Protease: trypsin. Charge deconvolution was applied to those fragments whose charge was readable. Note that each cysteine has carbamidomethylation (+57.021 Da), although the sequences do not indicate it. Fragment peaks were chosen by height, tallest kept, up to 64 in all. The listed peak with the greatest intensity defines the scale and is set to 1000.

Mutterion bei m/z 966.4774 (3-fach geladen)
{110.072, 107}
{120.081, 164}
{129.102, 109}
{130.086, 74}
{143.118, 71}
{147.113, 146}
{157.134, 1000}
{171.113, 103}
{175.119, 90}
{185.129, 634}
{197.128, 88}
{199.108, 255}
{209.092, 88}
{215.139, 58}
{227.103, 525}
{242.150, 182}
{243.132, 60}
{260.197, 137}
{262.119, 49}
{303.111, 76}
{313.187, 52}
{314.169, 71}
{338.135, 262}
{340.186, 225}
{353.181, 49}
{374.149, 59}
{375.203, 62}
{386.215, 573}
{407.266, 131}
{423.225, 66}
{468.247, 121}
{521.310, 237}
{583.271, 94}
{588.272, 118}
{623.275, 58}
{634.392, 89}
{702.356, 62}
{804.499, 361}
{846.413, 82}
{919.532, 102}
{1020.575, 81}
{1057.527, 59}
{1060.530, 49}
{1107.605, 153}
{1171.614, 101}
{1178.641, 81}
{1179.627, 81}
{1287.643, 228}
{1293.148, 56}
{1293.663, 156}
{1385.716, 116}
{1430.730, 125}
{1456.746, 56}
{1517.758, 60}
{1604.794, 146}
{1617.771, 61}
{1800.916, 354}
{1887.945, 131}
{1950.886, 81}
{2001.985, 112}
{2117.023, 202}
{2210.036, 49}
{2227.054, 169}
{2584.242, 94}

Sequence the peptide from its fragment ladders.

A precursor at m/z 966.4774 with charge 3+ means a neutral mass of 2896.410 Da.

y series, read from the C-terminus, beginning at water plus a proton (19.018):
y1 147.113: +128.095 = K
y2 260.197: +113.084 = L/I
y3 407.266: +147.069 = F
y4 521.310: +114.044 = N
y5 634.392: +113.082 = L/I
y7 804.499: +170.107 = possibly A + V, or G + L/I (order not shown)
y8 919.532: +115.033 = a gap consistent with D
y9 1020.575: +101.043 = T
y10 1107.605: +87.030 = S
y11 1178.641: +71.036 = A
y12 1293.663: +115.022 = D
y13 1430.730: +137.067 = H
y14 1517.758: +87.028 = S
y15 1604.794: +87.036 = S
y17 1800.916: +196.122 = possibly P + V (order not shown)
y18 1887.945: +87.029 = S
y19 2001.985: +114.040 = N
y20 2117.023: +115.038 = D
y ion 2584.242: +467.219 = an unassigned stretch
What is left from the last y ion to MH+: 313.18 = an unassigned stretch

The b ladder begins at 1.007 (a proton) and is read from the N-terminus:
b2 185.129: +184.122 = possibly A + L/I (order not shown)
b3 314.169: +129.040 = E

These steps get as far as [184.122 Da]E[467.219 Da]DNS[196.122 Da]SSHDAST[115.033 Da][170.107 Da]LNFLK, leaving the gaps open. Any L could be I.

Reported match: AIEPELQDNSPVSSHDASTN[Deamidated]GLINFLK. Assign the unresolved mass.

AI accounts for the 184.122 gap (calc. 184.121).
PELQ accounts for the 467.219 gap (calc. 467.238).
PV accounts for the 196.122 gap (calc. 196.121).
N[Deamidated] accounts for the 115.033 gap (calc. 115.027).
GL accounts for the 170.107 gap (calc. 170.106).
The whole peptide comes to 2896.409 Da, against 2896.410 measured.

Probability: 99%
Labelled peaks:
  147.113 y1
  260.197 y2
  407.266 y3
  521.310 y4
  634.392 y5
  804.499 y7
  919.532 y8
  1020.575 y9
  1107.605 y10
  1178.641 y11
  1293.663 y12
  1430.730 y13
  1517.758 y14
  1604.794 y15
  1800.916 y17
  1887.945 y18
  2001.985 y19
  2117.023 y20
  2584.242 y24
  185.129 b2
  314.169 b3
  129.102 y1-H2O
  130.086 y1-NH3
  2227.054 y21-H2O
  157.134 a2
  143.118 int GL-CO
  171.113 int GL
  197.128 int PV
  199.108 int EP-CO
  209.092 int EP-H2O
  215.139 int IE-CO
  227.103 int EP
  242.150 int LQ
  243.132 int IE
  262.119 int NF
  340.186 int IEP
  375.203 int INF
  468.247 int PELQ
  583.271 int PELQD
  623.275 int PVSSHD
  110.072 imm. H
  120.081 imm. F